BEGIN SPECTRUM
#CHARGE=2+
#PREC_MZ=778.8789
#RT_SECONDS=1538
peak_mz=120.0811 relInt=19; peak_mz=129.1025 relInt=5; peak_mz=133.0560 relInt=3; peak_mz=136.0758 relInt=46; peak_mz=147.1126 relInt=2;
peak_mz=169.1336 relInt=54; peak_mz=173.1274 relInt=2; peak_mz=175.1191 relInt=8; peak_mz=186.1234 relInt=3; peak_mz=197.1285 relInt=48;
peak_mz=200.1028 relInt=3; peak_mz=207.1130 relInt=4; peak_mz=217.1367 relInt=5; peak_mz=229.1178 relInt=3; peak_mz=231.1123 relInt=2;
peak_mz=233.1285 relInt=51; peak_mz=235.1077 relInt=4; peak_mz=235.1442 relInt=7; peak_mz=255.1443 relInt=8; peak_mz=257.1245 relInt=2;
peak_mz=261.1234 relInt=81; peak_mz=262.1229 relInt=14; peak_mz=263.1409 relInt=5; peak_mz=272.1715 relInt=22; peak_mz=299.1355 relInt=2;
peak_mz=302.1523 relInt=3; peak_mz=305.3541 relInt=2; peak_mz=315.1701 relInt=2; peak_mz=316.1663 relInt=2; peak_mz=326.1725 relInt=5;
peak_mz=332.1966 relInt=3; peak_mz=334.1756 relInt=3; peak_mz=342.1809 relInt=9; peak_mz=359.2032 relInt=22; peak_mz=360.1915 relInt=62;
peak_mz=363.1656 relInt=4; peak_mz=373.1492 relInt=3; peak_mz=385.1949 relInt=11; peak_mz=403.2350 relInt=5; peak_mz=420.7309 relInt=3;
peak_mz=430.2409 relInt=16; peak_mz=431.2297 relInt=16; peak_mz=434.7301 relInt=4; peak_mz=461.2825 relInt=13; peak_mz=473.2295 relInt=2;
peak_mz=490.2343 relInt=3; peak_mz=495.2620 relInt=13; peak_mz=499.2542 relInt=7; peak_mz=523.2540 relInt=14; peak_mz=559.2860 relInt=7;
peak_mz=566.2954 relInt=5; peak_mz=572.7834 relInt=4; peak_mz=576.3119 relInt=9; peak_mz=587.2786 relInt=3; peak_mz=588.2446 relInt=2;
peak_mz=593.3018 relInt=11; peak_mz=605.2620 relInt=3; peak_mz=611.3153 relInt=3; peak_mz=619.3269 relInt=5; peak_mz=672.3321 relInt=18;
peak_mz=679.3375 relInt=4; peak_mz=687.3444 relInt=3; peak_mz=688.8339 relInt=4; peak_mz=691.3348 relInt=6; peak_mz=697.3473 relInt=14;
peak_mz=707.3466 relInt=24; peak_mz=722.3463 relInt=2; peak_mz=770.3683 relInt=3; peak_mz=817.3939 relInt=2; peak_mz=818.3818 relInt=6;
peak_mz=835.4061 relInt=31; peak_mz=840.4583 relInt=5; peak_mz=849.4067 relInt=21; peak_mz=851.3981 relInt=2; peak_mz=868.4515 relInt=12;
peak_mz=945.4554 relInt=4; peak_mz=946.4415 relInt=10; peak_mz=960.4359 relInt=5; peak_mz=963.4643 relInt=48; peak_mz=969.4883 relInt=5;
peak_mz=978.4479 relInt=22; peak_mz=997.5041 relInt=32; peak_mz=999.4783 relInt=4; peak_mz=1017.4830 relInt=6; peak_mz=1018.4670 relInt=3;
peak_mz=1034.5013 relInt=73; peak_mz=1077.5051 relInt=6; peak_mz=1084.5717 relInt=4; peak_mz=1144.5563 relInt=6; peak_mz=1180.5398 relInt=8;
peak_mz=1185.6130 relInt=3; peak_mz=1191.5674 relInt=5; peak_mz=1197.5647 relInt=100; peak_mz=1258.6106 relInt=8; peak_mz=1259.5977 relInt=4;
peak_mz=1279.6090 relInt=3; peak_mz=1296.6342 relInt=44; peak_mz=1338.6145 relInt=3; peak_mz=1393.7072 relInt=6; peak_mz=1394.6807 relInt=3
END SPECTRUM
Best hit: YPVYAQQNYASPR
Confidence: confident
Mods: none
Mass error: +0.8 ppm
Explained intensity: 73%
Bond coverage: 12 of 12
Neutral mass: 1555.743 Da
Residues whose order the peaks leave open: none
Ions assigned: 175.1191 y1 | 272.1715 y2 | 359.2032 y3 | 430.2409 y4 | 593.3018 y5 | 707.3466 y6 | 835.4061 y7 | 963.4643 y8 | 1034.5013 y9 | 1197.5647 y10 | 1296.6342 y11 | 697.3473 y12++ | 261.1234 b2 | 360.1915 b3 | 523.2540 b4 | 722.3463 b6 | 255.1443 y2-NH3 | 817.3939 y7-H2O | 818.3818 y7-NH3 | 945.4554 y8-H2O | 473.2295 y8-H2O++ | 1017.4830 y9-NH3 | 1279.6090 y11-NH3 | 688.8339 y12-NH3++ | 342.1809 b3-H2O | 946.4415 b8-H2O | 1180.5398 b10-H2O | 233.1285 a2 | 332.1966 a3 | 495.2620 a4 | 770.3683 prec-NH3++ | 169.1336 PV-CO internal | 197.1285 PV internal | 200.1028 AQ internal | 207.1130 YA-CO internal | 235.1077 YA internal | 235.1442 VY-CO internal | 257.1245 QQ internal | 263.1409 VY internal | 334.1756 VYA internal | 363.1656 YAQ internal | 431.2297 PVYA internal | 559.2860 PVYAQ internal | 687.3444 PVYAQQ internal | 136.0758 imm. Y

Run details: Cleaved with trypsin. Tandem mass spectra were obtained on Q Exactive HF by means of HCD fragmentation.